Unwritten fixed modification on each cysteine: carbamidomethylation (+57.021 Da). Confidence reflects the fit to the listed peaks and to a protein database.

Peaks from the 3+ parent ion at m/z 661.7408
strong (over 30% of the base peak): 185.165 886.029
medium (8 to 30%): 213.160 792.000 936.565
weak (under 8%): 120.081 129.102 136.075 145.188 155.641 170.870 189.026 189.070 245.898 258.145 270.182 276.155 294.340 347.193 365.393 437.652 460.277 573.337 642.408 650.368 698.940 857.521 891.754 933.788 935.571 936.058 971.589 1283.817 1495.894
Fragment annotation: 276.155 -> y2 +EK, 347.193 -> y3 +A, 460.277 -> y4 +L, 971.589 -> y8, 1283.817 -> y11 +LAK, 642.408 -> y11++, 792.000 -> y14++ +SVL, 857.521 -> y15++ +M, 886.029 -> y16++ +G, 935.571 -> y17++ +V, 213.160 -> b2 +LV, 270.182 -> b3 +G, 129.102 -> y1-H2O, 258.145 -> y2-H2O, 185.165 -> a2, 189.070 -> int GM
Sequences that fit:
1. LVGMSVLLAKERLLLAEK [99%]
Modifications: none; Elemental formula: C90H163N23O24S; Monoisotopic mass: 1982.1962 Da; Precursor error: +2.2 ppm; Source protein: Vacuolar protein-sorting-associated protein 36 (VPS36, Q86VN1); Location: 345-362; Stretches of unproven order: S5-L7, L8-K10, E11-L14, E17-K18

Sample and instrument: Sample origin: Homo sapiens. Enzyme: trypsin. Acquired with HCD fragmentation.